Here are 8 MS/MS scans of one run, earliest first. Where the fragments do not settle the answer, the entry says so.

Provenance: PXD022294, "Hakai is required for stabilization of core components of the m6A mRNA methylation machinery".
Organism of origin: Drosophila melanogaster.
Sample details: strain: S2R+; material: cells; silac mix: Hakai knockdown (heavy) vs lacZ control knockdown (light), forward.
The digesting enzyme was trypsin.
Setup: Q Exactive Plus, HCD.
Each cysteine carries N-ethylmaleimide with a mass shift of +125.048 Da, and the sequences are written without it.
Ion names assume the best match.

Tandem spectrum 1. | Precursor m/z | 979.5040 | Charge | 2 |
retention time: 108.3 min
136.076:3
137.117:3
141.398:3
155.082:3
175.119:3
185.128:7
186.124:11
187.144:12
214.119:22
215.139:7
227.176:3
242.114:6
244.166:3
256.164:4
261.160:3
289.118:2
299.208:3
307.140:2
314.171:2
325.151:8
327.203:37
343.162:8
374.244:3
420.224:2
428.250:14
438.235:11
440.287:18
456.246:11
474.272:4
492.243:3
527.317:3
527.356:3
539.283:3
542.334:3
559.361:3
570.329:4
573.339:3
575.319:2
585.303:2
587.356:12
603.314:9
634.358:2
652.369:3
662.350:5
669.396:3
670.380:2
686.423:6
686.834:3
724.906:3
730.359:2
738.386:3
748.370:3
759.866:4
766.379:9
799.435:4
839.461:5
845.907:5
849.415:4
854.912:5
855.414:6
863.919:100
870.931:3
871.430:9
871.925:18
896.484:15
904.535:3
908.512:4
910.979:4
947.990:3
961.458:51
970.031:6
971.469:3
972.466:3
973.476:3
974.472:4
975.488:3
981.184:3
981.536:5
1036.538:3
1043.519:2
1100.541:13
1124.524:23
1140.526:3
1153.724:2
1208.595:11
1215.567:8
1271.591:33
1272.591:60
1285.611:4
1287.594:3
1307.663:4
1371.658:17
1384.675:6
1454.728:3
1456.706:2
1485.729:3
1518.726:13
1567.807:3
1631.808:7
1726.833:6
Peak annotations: y1 (185.128), a2 (186.124), b2 (214.119), y2 (256.164), a3 (299.208), b3 (327.203), internal-ILF (374.244), y4 (428.250), b4 (440.287), y5 (527.317), a5 (559.361), b5-NH3 (570.329), b5 (587.356), b6-NH3 (669.396), b6 (686.423), y15++ (759.866), y8 (839.461), y9 (896.484), y11-CH4SO (1036.538), y10 (1043.519), y11 (1100.541), y13-CH4SO (1208.595), y12 (1215.567), y13 (1272.591), y14-CH4SO (1307.663), y14 (1371.658), y15-CH4SO (1454.728), y15 (1518.726), y16-CH4SO (1567.807), b16 (1631.808)
Assignment: NVILFVGDGM[Oxidation]GPNTVTAAR[Label:13C(6)15N(4)], probability 0.99

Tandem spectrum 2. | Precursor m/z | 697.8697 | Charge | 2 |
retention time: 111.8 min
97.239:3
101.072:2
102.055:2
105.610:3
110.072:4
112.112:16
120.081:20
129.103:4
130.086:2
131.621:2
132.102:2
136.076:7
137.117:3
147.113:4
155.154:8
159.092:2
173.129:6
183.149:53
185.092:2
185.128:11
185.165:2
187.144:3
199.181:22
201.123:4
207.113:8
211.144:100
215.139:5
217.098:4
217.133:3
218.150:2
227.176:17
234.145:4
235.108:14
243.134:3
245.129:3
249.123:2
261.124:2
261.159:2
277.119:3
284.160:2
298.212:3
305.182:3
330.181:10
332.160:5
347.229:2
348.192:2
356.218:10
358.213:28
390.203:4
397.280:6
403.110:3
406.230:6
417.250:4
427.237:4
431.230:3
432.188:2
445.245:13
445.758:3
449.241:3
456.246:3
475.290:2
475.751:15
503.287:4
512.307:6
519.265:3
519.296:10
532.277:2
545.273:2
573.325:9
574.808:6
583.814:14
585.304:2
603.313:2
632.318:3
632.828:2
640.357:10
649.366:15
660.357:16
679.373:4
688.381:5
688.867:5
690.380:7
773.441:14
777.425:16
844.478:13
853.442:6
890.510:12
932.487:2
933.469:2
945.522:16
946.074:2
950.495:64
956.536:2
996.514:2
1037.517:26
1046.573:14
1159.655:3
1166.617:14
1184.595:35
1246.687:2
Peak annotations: a1 (112.112), imm. F (120.081), y1-H2O (129.103), y1-NH3 (130.086), imm. Y (136.076), y1 (147.113), a2 (183.149), internal-SP (185.092), internal-IT-CO (187.144), y2-NH3 (201.123), internal-FS-CO (207.113), b2 (211.144), internal-IT (215.139), internal-FS-H2O (217.098), y2 (218.150), internal-FS (235.108), internal-PY (261.124), y3 (305.182), internal-FSP (332.160), b3 (358.213), y4 (406.230), a4 (417.250), b4-H2O (427.237), internal-PYGN (432.188), b4 (445.245), y9++ (475.751), y10++ (519.265), internal-PYGNI (545.273), prec-H2O++ (688.867), y7 (690.380), y8 (853.442), y9-H2O (932.487), y9-NH3 (933.469), y9 (950.495), y11 (1184.595)
Assignment: [Delta:H(2)C(2)]-IAFSPYGNITSAK, probability 0.85

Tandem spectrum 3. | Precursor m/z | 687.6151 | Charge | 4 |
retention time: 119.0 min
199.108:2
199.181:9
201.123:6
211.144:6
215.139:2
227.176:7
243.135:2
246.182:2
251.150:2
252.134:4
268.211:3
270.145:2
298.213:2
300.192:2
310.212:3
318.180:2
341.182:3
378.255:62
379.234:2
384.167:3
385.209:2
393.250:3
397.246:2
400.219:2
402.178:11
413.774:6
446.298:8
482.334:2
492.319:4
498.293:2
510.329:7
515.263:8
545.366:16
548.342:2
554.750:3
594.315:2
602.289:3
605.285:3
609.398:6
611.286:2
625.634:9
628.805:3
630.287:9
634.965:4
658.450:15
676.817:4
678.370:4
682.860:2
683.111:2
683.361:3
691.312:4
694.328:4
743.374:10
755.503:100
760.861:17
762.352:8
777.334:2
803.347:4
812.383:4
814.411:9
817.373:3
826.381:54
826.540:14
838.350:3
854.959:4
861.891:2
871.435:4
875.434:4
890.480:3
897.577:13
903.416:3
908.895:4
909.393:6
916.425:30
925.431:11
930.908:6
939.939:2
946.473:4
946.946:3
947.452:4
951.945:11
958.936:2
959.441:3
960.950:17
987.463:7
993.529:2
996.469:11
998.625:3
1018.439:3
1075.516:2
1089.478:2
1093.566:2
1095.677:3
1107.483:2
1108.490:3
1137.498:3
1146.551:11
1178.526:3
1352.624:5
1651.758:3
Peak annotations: internal-PT (199.108), internal-SL (201.123), internal-PL (211.144), y4-NH3++ (215.139), y2 (246.182), internal-HI (251.150), internal-PTA-H2O (252.134), internal-PTA (270.145), internal-LVS (300.192), internal-PLV (310.212), internal-PTAA (341.182), y7++ (378.255), b3-H2O (384.167), internal-PLVS (397.246), b3 (402.178), y8++ (413.774), y4 (446.298), internal-PLVSL (510.329), b4 (515.263), y5 (545.366), y11++ (548.342), internal-PLVSLV (609.398), b5 (630.287), y6 (658.450), b13++ (676.817), prec-H2O++++ (682.860), prec-NH3++++ (683.111), prec-NH3++++ isotope (683.361), b6 (743.374), y7 (755.503), b15++ (760.861), b7 (814.411), b16-H2O++ (817.373), b16++ (826.381), y8 (826.540), b8 (871.435), y9 (897.577), b18-H2O++ (916.425), b18++ (925.431), b19-H2O++ (951.945), b19++ (960.950), b20-H2O++ (987.463), y21-H2O++ (993.529), b20++ (996.469), y10 (998.625), y11 (1095.677), b13 (1352.624), b16 (1651.758)
Assignment: YTHIDIAGSAGEHPAMPTAAPLVSLVK selected as M+1, probability 0.99

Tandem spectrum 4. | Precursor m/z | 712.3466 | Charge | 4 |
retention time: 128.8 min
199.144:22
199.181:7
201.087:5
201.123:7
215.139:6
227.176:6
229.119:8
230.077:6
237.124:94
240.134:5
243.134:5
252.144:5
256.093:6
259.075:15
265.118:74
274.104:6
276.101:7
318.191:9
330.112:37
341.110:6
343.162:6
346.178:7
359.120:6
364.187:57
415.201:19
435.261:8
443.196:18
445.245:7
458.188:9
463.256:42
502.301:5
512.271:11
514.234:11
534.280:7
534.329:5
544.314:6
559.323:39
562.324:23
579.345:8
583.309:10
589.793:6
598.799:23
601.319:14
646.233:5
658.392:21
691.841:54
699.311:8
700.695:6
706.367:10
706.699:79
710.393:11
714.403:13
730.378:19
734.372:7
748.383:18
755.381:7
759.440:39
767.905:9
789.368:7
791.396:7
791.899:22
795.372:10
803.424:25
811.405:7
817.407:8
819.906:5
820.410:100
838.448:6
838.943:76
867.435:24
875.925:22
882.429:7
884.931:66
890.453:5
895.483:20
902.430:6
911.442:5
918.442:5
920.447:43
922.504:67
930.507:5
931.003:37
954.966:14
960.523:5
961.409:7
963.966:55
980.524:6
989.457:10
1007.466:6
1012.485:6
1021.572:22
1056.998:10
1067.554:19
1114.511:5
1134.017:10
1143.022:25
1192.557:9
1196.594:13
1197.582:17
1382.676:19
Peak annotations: internal-VV (199.144), internal-AE (201.087), internal-SI (201.123), internal-GDG (230.077), a2 (237.124), internal-GES-H2O (256.093), b2 (265.118), internal-GES (274.104), y2 (318.191), b3-H2O (346.178), internal-GDGE (359.120), b3 (364.187), a4 (435.261), b4-H2O (445.245), b4 (463.256), y4 (512.271), y9++ (534.280), a5 (534.329), b5-H2O (544.314), b5 (562.324), y5 (583.309), y10-H2O++ (589.793), y10++ (598.799), y11++ (691.841), y6 (730.378), b7 (734.372), y12++ (748.383), b8 (791.396), y13++ (791.899), y22+++ (795.372), y14-H2O++ (811.405), y14++ (820.410), y7 (867.435), y15-H2O++ (875.925), y15++ (884.931), b9-H2O (902.430), y16-H2O++ (911.442), y17-H2O++ (954.966), y17++ (963.966), y8 (980.524), b10-H2O (989.457), b10 (1007.466), y19++ (1056.998), y9 (1067.554), y20++ (1114.511), y21-H2O++ (1134.017), y21++ (1143.022), y22++ (1192.557), y10 (1196.594), y11 (1382.676)
Assignment: TYVVVGDGESAEGSIWESLHFAGHYK[Label:13C(6)15N(2)], probability 0.99

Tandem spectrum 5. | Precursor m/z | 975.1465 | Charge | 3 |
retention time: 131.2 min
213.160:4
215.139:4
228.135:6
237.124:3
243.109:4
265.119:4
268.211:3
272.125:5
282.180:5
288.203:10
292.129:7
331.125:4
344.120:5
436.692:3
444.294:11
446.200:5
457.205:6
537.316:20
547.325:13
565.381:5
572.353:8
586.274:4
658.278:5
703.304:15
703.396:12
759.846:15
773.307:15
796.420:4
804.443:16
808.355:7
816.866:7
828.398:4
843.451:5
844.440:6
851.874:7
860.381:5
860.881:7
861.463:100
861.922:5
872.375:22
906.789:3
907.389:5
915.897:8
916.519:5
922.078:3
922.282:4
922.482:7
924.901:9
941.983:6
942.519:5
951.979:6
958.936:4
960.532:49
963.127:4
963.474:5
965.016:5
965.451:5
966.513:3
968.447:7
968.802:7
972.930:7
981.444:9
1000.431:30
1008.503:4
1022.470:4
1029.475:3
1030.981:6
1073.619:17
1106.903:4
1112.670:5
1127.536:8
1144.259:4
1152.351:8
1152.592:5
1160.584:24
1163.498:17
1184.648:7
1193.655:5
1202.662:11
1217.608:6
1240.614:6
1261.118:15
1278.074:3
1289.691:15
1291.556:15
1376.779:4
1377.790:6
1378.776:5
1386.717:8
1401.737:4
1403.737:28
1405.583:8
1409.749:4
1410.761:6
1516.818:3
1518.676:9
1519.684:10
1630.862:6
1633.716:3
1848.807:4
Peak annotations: internal-LV (213.160), internal-VQ (228.135), internal-QN (243.109), y2 (288.203), internal-QY (292.129), internal-NSE (331.125), b8++ (436.692), y4 (444.294), b4 (446.200), y10++ (537.316), y5 (572.353), b6 (658.278), b12++ (703.304), y6 (703.396), b13++ (759.846), b7 (773.307), y7 (804.443), b14-NH3++ (808.355), b14++ (816.866), y8-H2O (843.451), y8-NH3 (844.440), b15-NH3++ (851.874), b15++ (860.381), b15++ isotope (860.881), y8 (861.463), b8 (872.375), b16-H2O++ (915.897), b16++ (924.901), y9-H2O (942.519), y9 (960.532), prec-NH3+++ (968.802), b17-NH3++ (972.930), b17++ (981.444), b9 (1000.431), b18-NH3++ (1022.470), b18++ (1030.981), y10 (1073.619), b10 (1163.498), y11-H2O (1184.648), y11 (1202.662), y12 (1289.691), b11 (1291.556), y13-NH3 (1386.717), y13 (1403.737), y14 (1516.818), b13 (1518.676), b13 isotope (1519.684), y15 (1630.862), b16 (1848.807)
Assignment: SRDSPDDVQYQNINSELVGTMQGVIR selected as M+2, probability 0.99

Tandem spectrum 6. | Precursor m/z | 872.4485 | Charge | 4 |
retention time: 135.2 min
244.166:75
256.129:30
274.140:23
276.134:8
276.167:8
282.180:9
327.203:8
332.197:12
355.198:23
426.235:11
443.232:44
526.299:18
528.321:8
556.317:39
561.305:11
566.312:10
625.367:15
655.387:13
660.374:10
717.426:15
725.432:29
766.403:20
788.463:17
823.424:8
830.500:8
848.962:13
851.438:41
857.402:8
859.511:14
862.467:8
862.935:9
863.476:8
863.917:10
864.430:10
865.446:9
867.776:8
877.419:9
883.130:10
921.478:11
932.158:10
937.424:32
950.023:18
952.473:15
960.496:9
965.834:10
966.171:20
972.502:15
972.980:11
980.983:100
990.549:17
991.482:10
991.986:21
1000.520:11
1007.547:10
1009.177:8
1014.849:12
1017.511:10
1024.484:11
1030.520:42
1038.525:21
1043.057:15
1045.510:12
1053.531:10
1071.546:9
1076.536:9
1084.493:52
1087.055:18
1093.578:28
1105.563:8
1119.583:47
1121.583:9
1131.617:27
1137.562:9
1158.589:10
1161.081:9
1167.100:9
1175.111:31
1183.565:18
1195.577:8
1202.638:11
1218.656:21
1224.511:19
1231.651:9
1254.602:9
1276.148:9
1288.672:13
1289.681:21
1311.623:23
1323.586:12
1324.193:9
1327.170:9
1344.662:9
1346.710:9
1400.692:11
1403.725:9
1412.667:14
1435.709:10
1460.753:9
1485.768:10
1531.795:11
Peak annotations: y2 (244.166), b3-H2O (256.129), b3 (274.140), b4-H2O (355.198), b5-H2O (426.235), y6 (725.432), y15-NH3++ (848.962), y24+++ (883.130), y25+++ (932.158), y17++ (950.023), y26+++ (965.834), y26+++ isotope (966.171), y27+++ (1014.849), b10 (1024.484), y28+++ (1038.525), y19++ (1043.057), y29+++ (1071.546), y20++ (1093.578), b11 (1137.562), y21++ (1175.111), y22++ (1231.651), y23++ (1288.672), y24++ (1324.193)
Assignment: TATVAM[Oxidation]TFANLYTADGQNHGLHGFLIPIRDPK selected as M+1, probability 0.90

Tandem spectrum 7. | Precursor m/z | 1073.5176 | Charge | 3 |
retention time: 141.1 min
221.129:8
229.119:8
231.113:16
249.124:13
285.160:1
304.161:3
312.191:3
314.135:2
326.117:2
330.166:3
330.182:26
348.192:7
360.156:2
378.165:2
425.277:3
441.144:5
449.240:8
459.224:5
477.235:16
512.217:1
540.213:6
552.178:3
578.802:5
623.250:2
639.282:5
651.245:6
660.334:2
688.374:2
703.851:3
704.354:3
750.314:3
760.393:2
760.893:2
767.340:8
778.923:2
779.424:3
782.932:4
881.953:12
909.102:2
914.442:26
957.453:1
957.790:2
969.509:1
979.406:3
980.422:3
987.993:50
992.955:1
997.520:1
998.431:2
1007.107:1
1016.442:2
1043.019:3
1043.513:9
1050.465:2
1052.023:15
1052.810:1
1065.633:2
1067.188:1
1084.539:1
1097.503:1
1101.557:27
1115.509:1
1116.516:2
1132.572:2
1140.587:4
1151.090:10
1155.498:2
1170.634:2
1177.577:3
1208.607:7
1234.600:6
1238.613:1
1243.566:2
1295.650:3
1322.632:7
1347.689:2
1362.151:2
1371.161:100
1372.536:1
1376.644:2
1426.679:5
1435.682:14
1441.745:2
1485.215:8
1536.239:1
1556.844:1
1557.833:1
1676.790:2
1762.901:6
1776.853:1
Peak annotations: a2 (221.129), internal-VE (229.119), b2-H2O (231.113), b2 (249.124), y2 (304.161), internal-PC (326.117), internal-TVE (330.166), b3-H2O (330.182), b3 (348.192), internal-PCD (441.144), a4 (449.240), b4-H2O (459.224), b4 (477.235), internal-PCDV (540.213), y9++ (578.802), internal-PCDVV (639.282), y10++ (660.334), y5 (688.374), y11++ (703.851), y11++ isotope (704.354), y12++ (760.393), y12++ isotope (760.893), internal-PCDVVQ (767.340), y15++ (881.953), y24+++ (957.453), y24+++ isotope (957.790), y17++ (987.993), b8-H2O (998.431), b8 (1016.442), y18-H2O++ (1043.019), y18-NH3++ (1043.513), y18++ (1052.023), prec-H2O+++ (1067.188), b9-H2O (1097.503), y19++ (1101.557), b9 (1115.509), b9 isotope (1116.516), y20++ (1151.090), y21++ (1208.607), b10 (1243.566), y22++ (1322.632), y23-H2O++ (1362.151), y23++ (1371.161), y24-H2O++ (1426.679), y24++ (1435.682), y25++ (1485.215), y15 (1762.901)
Assignment: FTVEPCDVVQPDGSVISYPELEVREER selected as M+1, probability 0.99

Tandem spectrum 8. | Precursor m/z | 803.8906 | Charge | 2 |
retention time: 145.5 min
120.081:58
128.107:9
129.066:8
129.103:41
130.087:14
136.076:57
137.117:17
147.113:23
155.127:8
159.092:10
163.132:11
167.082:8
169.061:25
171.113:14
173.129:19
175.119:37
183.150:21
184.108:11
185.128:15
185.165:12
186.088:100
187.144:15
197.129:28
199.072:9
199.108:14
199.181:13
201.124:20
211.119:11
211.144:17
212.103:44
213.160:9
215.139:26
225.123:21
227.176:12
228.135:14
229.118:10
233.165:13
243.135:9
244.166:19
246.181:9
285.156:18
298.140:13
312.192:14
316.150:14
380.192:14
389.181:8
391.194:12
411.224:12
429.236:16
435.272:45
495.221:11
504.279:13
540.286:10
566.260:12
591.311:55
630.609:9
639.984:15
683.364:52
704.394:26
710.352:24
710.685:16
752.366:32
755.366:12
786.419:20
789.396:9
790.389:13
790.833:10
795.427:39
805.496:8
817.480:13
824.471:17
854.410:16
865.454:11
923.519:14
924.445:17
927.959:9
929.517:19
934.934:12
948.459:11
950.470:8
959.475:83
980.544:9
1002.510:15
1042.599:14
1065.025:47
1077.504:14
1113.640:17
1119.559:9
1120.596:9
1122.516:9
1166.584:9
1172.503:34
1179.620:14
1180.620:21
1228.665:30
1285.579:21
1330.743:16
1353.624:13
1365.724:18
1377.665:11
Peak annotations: imm. F (120.081), y1 (175.119), y3 (435.272), y11++ (755.366), y7 (948.459), y8 (1077.504), b9 (1172.503), b10 (1285.579), y10 (1353.624)
Assignment: [Delta:H(2)C(2)]-ARFEELCGDLFR, probability 0.25